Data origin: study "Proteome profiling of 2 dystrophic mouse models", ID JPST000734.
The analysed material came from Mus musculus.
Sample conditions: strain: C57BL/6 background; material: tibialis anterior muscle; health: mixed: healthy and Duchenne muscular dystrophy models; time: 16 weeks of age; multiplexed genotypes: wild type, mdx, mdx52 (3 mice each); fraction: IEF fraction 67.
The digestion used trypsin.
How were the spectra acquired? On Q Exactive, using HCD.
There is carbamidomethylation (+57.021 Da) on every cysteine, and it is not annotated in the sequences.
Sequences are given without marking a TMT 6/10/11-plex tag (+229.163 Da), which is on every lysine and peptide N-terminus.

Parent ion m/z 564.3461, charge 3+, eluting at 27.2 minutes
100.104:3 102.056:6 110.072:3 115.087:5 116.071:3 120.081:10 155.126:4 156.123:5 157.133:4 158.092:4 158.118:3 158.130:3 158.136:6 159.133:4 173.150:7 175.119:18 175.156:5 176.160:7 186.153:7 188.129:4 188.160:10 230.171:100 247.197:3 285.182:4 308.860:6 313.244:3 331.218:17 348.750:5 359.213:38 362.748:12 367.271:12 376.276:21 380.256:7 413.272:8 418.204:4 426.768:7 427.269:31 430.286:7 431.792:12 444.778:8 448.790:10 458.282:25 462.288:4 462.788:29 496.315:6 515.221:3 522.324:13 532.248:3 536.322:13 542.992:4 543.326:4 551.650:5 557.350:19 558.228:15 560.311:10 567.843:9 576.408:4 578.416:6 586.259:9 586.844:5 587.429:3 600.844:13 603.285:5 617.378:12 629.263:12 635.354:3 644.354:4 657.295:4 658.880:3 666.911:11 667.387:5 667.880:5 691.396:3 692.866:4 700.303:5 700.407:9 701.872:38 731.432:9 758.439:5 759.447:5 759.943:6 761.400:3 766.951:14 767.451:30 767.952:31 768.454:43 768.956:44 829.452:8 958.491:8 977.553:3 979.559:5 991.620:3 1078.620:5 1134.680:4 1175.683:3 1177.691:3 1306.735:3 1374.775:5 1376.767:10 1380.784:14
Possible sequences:
#1 EVVE(me)EEKK (confidence 90%)
Modified residues: methylation on E4
Calculated monoisotopic mass: 1690.0121 Da
Matched intensity: 32%
Taxon: Mus musculus
Neutral mass: 1690.016 Da
Stretches of unproven order: none
Annotated peaks:
| m/z | ion |
|---|---|
| 102.056 | immonium E |
| 230.171 | cleaved tag |
| 331.218 | a1 |
| 359.213 | b1 |
| 367.271 | y2^2+ |
| 376.276 | y1 |
| 430.286 | a2 |
| 431.792 | y3^2+ |
| 458.282 | b2 |
| 496.315 | y4^2+ |
| 557.350 | b3 |
| 567.843 | y5^2+ |
| 617.378 | y6^2+ |
| 666.911 | y7^2+ |
| 700.407 | b4 |
| 829.452 | b5 |
| 958.491 | b6 |
| 991.620 | y4 |
| 1134.680 | y5 |